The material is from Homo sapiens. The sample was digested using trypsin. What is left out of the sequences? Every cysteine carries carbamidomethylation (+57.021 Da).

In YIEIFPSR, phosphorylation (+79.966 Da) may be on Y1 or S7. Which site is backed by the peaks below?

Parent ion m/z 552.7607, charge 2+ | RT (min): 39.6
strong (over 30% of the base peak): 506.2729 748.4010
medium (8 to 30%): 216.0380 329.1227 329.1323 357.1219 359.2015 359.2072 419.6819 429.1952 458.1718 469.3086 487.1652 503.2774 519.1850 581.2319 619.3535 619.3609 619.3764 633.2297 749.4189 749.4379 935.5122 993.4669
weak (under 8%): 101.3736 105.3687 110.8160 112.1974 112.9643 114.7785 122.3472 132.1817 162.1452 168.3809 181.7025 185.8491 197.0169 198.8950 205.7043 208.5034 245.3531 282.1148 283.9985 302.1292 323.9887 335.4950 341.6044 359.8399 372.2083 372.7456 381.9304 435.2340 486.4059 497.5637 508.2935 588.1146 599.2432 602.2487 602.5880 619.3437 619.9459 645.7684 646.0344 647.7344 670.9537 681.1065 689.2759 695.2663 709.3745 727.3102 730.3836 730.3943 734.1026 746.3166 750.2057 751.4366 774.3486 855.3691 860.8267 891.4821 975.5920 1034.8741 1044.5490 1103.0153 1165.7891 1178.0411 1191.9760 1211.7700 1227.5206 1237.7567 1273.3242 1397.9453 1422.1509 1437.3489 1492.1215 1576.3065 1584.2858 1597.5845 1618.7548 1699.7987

The site that agrees with y(4) at 506.2729, y(5) at 619.3535 and y(6) at 748.4010 is Y1 and not S7. Localized to Y1: Y[Phospho]IEIFPSR.

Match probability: 99%
Matched peaks: 216.0380 a(1), 329.1227 a(2), 357.1219 b(2), 359.2015 y(3), 458.1718 a(3), 506.2729 y(4), 581.2319 b(4)-H2O, 599.2432 b(4), 619.3535 y(5), 730.3836 y(6)-H2O, 746.3166 b(5), 748.4010 y(6)